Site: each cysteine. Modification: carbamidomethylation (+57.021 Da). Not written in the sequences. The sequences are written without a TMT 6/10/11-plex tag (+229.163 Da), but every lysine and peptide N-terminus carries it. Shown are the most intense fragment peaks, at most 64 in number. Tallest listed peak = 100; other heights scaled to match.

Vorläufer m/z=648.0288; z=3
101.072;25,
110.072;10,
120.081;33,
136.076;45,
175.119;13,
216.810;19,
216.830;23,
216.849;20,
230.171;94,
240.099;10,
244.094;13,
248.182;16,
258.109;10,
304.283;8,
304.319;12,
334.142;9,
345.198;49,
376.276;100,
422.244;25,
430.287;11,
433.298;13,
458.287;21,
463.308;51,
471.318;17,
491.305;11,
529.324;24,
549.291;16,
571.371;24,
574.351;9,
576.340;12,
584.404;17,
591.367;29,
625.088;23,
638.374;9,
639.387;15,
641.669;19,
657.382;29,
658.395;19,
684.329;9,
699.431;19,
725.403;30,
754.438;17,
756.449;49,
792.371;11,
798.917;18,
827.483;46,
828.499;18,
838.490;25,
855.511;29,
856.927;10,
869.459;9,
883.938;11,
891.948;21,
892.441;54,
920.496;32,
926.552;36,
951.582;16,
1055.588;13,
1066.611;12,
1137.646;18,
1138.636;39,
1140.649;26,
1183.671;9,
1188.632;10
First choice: LQGEVVAFDYQSK [0.99]
Modified residues: only the fixed ones; Molecular formula: C83[13C]8H142N18[15N]2O26; Calculated mass: 1941.0613 Da; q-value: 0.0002; Neutral mass: 1941.065 Da
Assigned peaks:
ion	m/z
Q immonium	101.072
F immonium	120.081
Y immonium	136.076
cleaved tag	230.171
int(AFD)	334.142
y1	376.276
y2	463.308
b2	471.318
y3-NH3	574.351
y3	591.367
b4	657.382
y4	754.438
b5	756.449
b6-NH3	838.490
b6	855.511
y5	869.459
b7	926.552
b9	1188.632

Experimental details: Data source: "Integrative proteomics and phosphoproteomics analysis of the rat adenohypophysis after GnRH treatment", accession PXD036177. The biological material was derived from Rattus norvegicus. The sample: material: adenohypophysis; multiplexed conditions: negative control and GnRH (gonadorelin) treated. Proteins were cut into peptides with trypsin. Instrument: Q Exactive HF, HCD.